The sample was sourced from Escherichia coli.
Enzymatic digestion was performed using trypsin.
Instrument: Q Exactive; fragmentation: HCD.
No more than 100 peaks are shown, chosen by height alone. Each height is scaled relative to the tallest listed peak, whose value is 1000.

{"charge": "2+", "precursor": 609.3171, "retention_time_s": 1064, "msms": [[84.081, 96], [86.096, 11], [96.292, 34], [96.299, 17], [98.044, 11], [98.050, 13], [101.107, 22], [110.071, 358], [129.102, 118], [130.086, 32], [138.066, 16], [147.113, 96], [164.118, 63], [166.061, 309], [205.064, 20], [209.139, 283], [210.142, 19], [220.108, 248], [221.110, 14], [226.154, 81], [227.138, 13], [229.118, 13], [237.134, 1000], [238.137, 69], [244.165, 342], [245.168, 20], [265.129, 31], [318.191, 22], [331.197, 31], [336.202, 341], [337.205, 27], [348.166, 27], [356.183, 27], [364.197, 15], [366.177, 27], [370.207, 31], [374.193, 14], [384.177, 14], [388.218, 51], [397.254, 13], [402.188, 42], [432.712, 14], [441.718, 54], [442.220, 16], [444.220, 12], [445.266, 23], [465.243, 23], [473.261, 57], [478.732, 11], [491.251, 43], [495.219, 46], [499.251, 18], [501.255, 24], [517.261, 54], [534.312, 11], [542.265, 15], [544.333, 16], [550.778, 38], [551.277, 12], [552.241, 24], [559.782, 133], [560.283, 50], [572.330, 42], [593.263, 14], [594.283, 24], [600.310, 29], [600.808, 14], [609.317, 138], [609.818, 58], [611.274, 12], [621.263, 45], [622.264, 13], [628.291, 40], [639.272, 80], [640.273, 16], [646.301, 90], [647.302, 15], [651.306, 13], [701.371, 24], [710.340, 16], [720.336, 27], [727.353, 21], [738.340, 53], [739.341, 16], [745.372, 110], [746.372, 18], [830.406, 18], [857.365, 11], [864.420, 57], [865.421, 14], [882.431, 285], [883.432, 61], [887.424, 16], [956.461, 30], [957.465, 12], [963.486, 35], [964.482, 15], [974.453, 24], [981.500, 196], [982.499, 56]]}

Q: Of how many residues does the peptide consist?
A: A total of 11 residues.

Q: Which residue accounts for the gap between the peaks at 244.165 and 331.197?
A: Gap 87.032: serine (S), residue mass 87.032.

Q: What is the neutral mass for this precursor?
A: Result 1216.620 Da; calc: (m/z − 1.00728) × 2.

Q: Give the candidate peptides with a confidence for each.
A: VHVHVEEGSPK - 99%

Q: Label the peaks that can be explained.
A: 84.081 imm. K-NH3, 101.107 imm. K, 110.071 imm. H, 129.102 y1-H2O, 130.086 y1-NH3, 147.113 y1, 209.139 a2, 210.142 a2 isotope, 226.154 y2-H2O, 227.138 y2-NH3, 229.118 int(VE), 237.134 b2, 238.137 b2 isotope, 244.165 y2, 245.168 y2 isotope, 318.191 b3-H2O, 331.197 y3, 336.202 b3, 337.205 b3 isotope, 348.166 int(HVE-H2O), 366.177 int(HVE), 370.207 y4-H2O, 374.193 int(HVH), 388.218 y4, 432.712 y8-H2O++, 441.718 y8++, 442.220 y8++ isotope, 444.220 b8++, 445.266 a4, 465.243 int(VHVE), 473.261 b4, 478.732 b9-H2O++, 491.251 y9++, 495.219 int(HVEE), 499.251 y5-H2O, 517.261 y5, 544.333 a5, 550.778 y10-H2O++, 551.277 y10-H2O++ isotope, 559.782 y10++, 560.283 y10++ isotope, 572.330 b5, 600.310 precursor-H2O++, 600.808 precursor-H2O++ isotope, 609.317 precursor++, 609.818 precursor++ isotope, 628.291 y6-H2O, 646.301 y6, 647.302 y6 isotope, 701.371 b6, 745.372 y7, 746.372 y7 isotope, 830.406 b7, 864.420 y8-H2O, 865.421 y8-H2O isotope, 882.431 y8, 883.432 y8 isotope, 956.461 b9-H2O, 957.465 b9-H2O isotope, 963.486 y9-H2O, 964.482 y9-H2O isotope, 981.500 y9, 982.499 y9 isotope

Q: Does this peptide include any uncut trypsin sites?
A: None were missed.

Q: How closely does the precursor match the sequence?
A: theoretical_mz=609.3173; error=-0.3 ppm.

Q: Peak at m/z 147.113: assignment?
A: m/z 147.113 is identified as y1, representing the last residue (K), charge 1+.